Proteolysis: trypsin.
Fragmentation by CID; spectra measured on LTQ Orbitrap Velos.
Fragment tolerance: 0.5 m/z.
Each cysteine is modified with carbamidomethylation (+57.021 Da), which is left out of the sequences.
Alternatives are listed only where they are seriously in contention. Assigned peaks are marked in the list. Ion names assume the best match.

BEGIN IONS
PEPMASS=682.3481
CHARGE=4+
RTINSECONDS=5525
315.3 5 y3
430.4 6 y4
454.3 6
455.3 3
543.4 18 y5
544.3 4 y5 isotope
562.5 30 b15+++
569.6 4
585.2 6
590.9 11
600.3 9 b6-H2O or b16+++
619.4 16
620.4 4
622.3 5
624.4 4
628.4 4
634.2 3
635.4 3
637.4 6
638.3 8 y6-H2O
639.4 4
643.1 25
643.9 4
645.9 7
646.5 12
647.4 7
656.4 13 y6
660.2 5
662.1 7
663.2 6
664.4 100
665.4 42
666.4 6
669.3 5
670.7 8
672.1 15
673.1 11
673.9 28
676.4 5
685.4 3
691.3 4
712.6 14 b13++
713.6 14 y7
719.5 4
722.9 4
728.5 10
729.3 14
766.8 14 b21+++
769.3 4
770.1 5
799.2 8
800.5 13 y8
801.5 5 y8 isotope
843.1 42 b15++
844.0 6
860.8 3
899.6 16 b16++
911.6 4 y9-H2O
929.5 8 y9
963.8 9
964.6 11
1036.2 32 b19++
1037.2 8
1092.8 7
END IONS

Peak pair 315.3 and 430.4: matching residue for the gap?
The difference is 115.1, which corresponds to aspartate (D), residue mass 115.0.

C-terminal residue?
Lysine, symbol K.

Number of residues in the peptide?
25 amino acid residues.

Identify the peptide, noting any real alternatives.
{"KGLGFDASSFKWVNM[Oxidation]IESGIIDPAK": 0.90}